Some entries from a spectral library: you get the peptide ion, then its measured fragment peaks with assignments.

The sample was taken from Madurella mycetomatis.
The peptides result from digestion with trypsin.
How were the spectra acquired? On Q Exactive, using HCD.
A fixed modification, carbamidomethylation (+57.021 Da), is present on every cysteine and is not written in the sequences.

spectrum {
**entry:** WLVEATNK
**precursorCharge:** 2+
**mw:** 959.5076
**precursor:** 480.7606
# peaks
	143.12[131]
	144.08[101]
	147.11[229] y1
	158.09[133]
	159.08[104]
	159.09[1000] imm. W
	168.08[83]
	170.06[487]
	171.11[112]
	173.09[167]
	175.12[455]
	183.11[87]
	183.15[108]
	184.11[107]
	185.16[170]
	187.09[154]
	187.11[84]
	187.14[122]
	195.08[100]
	195.11[102]
	197.16[84]
	199.11[107]
	200.14[270]
	201.12[151]
	209.09[99]
	215.14[101]
	217.08[108]
	226.12[255]
	227.15[131]
	229.12[224]
	230.11[134]
	234.14[145]
	235.14[99]
	244.13[166] y2-NH3
	255.15[669]
	261.15[327] y2
	262.15[84]
	266.11[82]
	272.18[511] a2
	277.18[89]
	283.14[236]
	284.12[114]
	290.11[278]
	300.16[93] internal-VEA
	362.20[217] y3
	433.24[202] y4
	439.26[104]
	456.29[203]
	536.32[107]
	553.35[850]
	557.34[104]
	562.28[179] y5
	574.37[99]
	585.34[149]
	604.34[165]
	621.37[89]
	652.42[97]
	661.35[231] y6
	684.40[160]
	703.41[172]
	718.41[82]
	720.44[135]
	721.43[138]
	774.43[130] y7
}
ID confidence: very strong, 99%

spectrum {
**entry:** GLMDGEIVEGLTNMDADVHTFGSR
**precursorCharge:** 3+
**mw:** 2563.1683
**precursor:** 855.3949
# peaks
	143.12[598] a2
	171.11[350] b2
	175.12[231] y1
	183.11[156]
	185.16[431] internal-IV-CO
	187.07[426] internal-GE
	197.13[278] internal-LT-H2O
	199.18[222]
	201.09[145]
	201.12[337] internal-VE-CO
	213.16[197] internal-IV
	215.14[240] internal-LT
	216.10[185] internal-TN
	227.10[135]
	229.12[194] internal-VE
	244.09[137]
	247.07[312] internal-MD
	263.14[417]
	279.10[404]
	282.18[146]
	286.14[448] internal-VEG
	300.16[313] internal-GEI
	302.10[636] internal-DGE
	312.16[361]
	319.17[338] y3
	365.18[176]
	383.19[171]
	394.21[142]
	401.21[134] internal-EGLT
	415.18[312] internal-DGEI
	426.20[142]
	433.14[351] internal-MDGE
	460.24[149]
	464.59[144]
	466.24[513] y4
	472.21[154]
	475.22[634]
	475.40[152]
	480.21[229]
	500.22[159]
	502.48[138]
	553.26[196]
	567.29[600] y5
	665.29[367]
	698.30[146]
	704.35[1000] y6
	717.32[163]
	736.33[203]
	737.35[159]
	803.42[897] y7
	918.45[673] y8
	989.48[978] y9
	995.43[147]
	1104.50[809] y10
	1106.54[191]
	1191.46[173]
	1235.55[234] y11
	1236.55[259] y11+i
	1349.59[552] y12
	1351.57[228]
	1415.58[208]
	1450.64[526] y13
	1620.74[314] y15
	1622.81[180]
}
ID confidence: very strong, 98%

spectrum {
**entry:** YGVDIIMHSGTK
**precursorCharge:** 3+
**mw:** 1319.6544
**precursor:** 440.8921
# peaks
	141.10[113]
	143.12[84]
	147.04[174]
	147.11[215] y1
	148.08[154]
	157.10[342]
	159.08[54]
	159.09[130]
	166.09[90]
	169.10[176]
	169.13[71]
	170.06[153]
	173.13[83]
	175.12[274]
	179.45[58]
	181.10[188]
	183.11[83]
	187.11[71]
	187.14[154]
	193.10[136] a2
	199.18[89]
	201.12[1000]
	204.06[69]
	207.09[73]
	208.11[85]
	209.09[122]
	211.15[93]
	215.10[113]
	219.15[144]
	221.09[236] b2
	225.10[222]
	229.12[226]
	241.11[92]
	248.16[100] y2
	254.09[68]
	269.11[223]
	272.12[465] internal-GVD
	282.18[103]
	288.20[95]
	305.18[189] y3
	313.26[76]
	332.16[79]
	342.20[169] internal-DII
	343.11[76]
	356.14[103] internal-MHS
	365.15[83]
	374.20[130] y4-H2O
	382.19[161] internal-IMH
	385.21[105] internal-GVDI
	392.21[783] y4
	417.80[86]
	476.23[92]
	511.26[245] y5-H2O
	514.21[139]
	529.27[622] y5
	574.94[108]
	604.34[143]
	636.33[124]
	660.31[562] y6
	662.31[127]
	675.86[97]
	731.01[98]
	773.39[435] y7
	1001.52[209] y9
}
ID confidence: very strong, 99%